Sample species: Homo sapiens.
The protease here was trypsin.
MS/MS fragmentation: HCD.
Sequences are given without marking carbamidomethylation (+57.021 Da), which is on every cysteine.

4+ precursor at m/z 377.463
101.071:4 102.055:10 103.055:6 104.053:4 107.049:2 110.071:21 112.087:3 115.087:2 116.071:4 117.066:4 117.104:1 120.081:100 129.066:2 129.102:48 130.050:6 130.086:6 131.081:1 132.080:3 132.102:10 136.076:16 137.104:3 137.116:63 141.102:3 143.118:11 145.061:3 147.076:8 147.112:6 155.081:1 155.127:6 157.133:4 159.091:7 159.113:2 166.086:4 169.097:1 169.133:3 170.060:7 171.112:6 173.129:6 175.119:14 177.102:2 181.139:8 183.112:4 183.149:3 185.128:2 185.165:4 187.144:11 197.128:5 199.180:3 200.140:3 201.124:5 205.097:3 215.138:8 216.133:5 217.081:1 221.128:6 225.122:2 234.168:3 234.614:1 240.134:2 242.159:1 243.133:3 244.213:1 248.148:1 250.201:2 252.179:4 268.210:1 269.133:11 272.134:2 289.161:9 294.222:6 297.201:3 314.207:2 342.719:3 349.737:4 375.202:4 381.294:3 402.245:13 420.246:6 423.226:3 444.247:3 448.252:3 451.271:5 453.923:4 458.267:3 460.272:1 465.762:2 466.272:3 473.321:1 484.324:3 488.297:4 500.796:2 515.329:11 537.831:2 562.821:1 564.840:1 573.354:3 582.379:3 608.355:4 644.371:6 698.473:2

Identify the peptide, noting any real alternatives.
#1 FGSSKIDKELINR: almost certain

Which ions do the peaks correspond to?
102.06 is imm. E, 112.09 is imm. R-NH3, 120.08 is imm. F, 175.12 is y1+, 177.10 is a2+, 205.10 is b2+, 272.13 is y2-NH3+, 289.16 is y2+, 402.25 is y3+, 423.23 is b8-H2O++, 444.25 is y7++, 453.92 is y12+++, 500.80 is y8++, 515.33 is y4+, 564.84 is y9++, 608.36 is y10++, 644.37 is y5+